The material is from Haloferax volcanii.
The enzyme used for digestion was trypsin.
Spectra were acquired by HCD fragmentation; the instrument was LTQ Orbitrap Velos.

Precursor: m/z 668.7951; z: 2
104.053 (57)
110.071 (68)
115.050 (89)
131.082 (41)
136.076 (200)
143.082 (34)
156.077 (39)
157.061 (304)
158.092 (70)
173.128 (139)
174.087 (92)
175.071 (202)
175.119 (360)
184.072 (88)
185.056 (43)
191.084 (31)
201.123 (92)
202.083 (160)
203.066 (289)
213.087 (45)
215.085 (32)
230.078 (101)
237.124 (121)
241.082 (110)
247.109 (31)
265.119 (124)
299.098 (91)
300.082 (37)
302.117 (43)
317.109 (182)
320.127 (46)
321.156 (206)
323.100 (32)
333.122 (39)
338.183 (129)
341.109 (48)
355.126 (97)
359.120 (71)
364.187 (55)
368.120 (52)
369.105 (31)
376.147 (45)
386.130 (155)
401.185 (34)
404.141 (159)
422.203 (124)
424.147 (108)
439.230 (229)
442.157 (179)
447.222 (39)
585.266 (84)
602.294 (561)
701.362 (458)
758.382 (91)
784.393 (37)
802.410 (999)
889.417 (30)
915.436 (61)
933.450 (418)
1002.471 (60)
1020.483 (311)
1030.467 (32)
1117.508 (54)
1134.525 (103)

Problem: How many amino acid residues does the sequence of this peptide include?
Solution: The peptide is 11 residues long.

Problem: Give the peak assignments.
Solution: 104.05 immonium M | 136.08 immonium Y | 158.09 y1-17 | 173.13 int. TV-28 | 174.09 int. NS-28 | 175.07 a2 | 175.12 y1 | 184.07 int. NS-18 | 185.06 b2-18 | 201.12 int. TV | 202.08 int. NS | 203.07 b2 | 230.08 int. DN | 237.12 int. YT-28 | 247.11 int. YT-18 | 265.12 int. YT | 299.10 b3-18 | 300.08 b3-17 | 302.12 int. SMT-18 | 317.11 b3 | 320.13 int. SMT | 321.16 y2-17 | 333.12 int. NSM | 338.18 y2 | 364.19 int. TVY | 376.15 a4 | 386.13 b4-18 | 404.14 b4 | 422.20 y3-17 | 439.23 y3 | 585.27 y4-17 | 602.29 y4 | 701.36 y5 | 784.39 y6-18 | 802.41 y6 | 915.44 y7-18 | 933.45 y7 | 1002.47 y8-18 | 1020.48 y8 | 1117.51 y9-17 | 1134.53 y9

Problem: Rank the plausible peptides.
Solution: SDNSMTVYTYR (99%)

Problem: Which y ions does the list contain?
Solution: y1, y2, y3, y4, y5, y6, y7, y8 and y9.

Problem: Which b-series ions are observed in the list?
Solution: b2, b3 and b4.

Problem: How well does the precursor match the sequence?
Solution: Calculated m/z 668.7955 implies an error of -0.6 ppm.

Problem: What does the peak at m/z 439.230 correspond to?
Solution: m/z 439.230 corresponds to y3, i.e. the last 3 residues (TYR), charge 1+.